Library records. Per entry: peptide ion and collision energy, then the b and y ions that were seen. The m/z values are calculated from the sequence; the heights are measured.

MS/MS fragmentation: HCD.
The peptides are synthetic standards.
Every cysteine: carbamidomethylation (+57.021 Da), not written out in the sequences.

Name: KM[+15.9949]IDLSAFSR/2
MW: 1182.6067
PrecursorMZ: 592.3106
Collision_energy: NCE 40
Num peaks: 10
175.119 419 y1
262.151 84 y2
276.138 111 b2
409.219 59 y3
480.257 166 y4
504.249 30 b4
567.289 395 y5
680.373 999 y6
795.400 719 y7
908.484 840 y8

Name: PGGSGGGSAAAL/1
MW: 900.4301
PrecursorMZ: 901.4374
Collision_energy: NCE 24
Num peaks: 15
212.103 6 b3
299.135 25 b4
356.156 29 b5
413.178 57 b6
470.199 78 b7
489.267 9 y6
546.288 31 y7
557.231 157 b8
603.310 66 y8
628.269 371 b9
690.342 32 y9
699.306 783 b10
747.363 93 y10
770.343 999 b11
804.385 51 y11

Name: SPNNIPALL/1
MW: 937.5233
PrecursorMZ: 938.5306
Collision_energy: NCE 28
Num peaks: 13
185.092 16 b2
245.186 39 y2
299.135 19 b3
316.223 6 y3
413.178 503 b4
413.276 394 y4
526.262 999 b5
623.315 25 b6
640.403 6 y6
694.352 63 b7
754.446 5 y7
807.436 137 b8
851.499 4 y8

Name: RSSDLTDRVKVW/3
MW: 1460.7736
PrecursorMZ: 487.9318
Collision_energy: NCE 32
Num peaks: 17
205.097 431 y1
304.166 87 y2
331.172 10 b3
344.219 37 y5^2+
432.261 12 y3
446.199 338 b4
466.233 124 b8^2+
508.798 86 y8^2+
515.767 36 b9^2+
559.283 69 b5
566.311 16 y9^2+
579.815 999 b10^2+
629.349 453 b11^2+
660.331 15 b6
775.358 99 b7
802.457 30 y6
903.505 30 y7

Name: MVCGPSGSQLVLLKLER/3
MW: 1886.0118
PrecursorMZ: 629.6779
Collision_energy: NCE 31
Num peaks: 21
175.119 167 y1
231.116 370 b2
304.162 90 y2
391.147 200 b3
417.246 203 y3
545.341 292 y4
599.880 44 y10^2+
628.390 225 y11^2+
658.425 230 y5
671.906 199 y12^2+
720.433 951 y13^2+
748.943 999 y14^2+
771.509 456 y6
828.959 974 y15^2+
870.577 394 y7
878.493 99 y16^2+
983.661 199 y8
1111.720 108 y9
1198.752 47 y10
1255.773 113 y11
1342.805 47 y12

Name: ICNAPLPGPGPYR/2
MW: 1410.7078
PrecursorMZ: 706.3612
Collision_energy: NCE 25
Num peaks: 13
274.122 311 b2
388.165 153 b3
459.202 345 b4
477.264 39 y9^2+
556.255 47 b5
646.331 30 y6
649.819 65 y12^2+
669.339 129 b6
743.383 542 y7
953.520 999 y9
1024.557 118 y10
1138.600 392 y11
1298.631 31 y12

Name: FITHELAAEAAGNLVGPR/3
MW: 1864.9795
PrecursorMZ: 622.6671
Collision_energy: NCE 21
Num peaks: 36
175.119 17 y1
261.160 23 b2
272.172 93 y2
328.198 42 y6^2+
329.193 742 y3
356.709 21 y7^2+
392.227 88 y8^2+
406.719 18 b7^2+
427.746 136 y9^2+
428.262 629 y4
442.237 80 b8^2+
492.267 36 y10^2+
506.759 653 b9^2+
527.786 17 y11^2+
541.346 125 y5
542.277 867 b10^2+
577.796 268 b11^2+
606.306 126 b12^2+
628.309 29 b5
655.389 224 y6
663.328 187 b13^2+
712.410 999 y7
719.870 520 b14^2+
741.393 62 b6
769.404 91 b15^2+
783.447 488 y8
797.915 17 b16^2+
803.421 35 y16^2+
812.430 160 b7
854.484 193 y9
883.467 200 b8
983.527 34 y10
1012.510 287 b9
1083.547 161 b10
1154.584 30 b11
1325.648 22 b13

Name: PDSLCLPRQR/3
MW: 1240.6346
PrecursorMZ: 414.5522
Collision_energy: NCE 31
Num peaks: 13
175.119 86 y1
213.087 53 b2
278.669 25 y4^2+
300.119 13 b3
303.178 42 y2
335.211 18 y5^2+
415.227 76 y6^2+
471.769 69 y7^2+
515.285 673 y8^2+
556.331 35 y4
572.798 999 y9^2+
669.415 5 y5
829.446 17 y6

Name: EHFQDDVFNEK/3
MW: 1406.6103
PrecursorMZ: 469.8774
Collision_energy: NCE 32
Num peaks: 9
147.113 650 y1
267.109 274 b2
276.155 300 y2
390.198 289 y3
414.177 305 b3
537.267 999 y4
542.236 59 b4
636.335 156 y5
772.290 333 b6

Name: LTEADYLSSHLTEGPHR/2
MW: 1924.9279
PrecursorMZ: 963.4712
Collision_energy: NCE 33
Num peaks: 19
175.119 328 y1
215.139 106 b2
344.182 114 b3
409.231 107 y3
466.252 705 y4
530.246 171 b5
595.295 96 y5
693.309 98 b6
696.342 370 y6
698.852 111 y12^2+
809.426 314 y7
856.405 67 y15^2+
946.485 353 y8
1033.517 363 y9
1120.549 999 y10
1233.633 492 y11
1396.697 143 y12
1511.724 117 y13
1582.761 89 y14

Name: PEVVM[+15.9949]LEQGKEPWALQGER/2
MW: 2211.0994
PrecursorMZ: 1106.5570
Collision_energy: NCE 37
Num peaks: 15
175.119 182 y1
227.103 896 b2
326.171 902 b3
425.239 171 b4
489.242 161 y4
572.275 106 b5
602.326 136 y5
673.363 100 y6
956.495 999 y8
1085.537 262 y9
1270.654 316 y11
1398.712 206 y12
1527.755 170 y13
1640.839 192 y14
1723.872 166 b15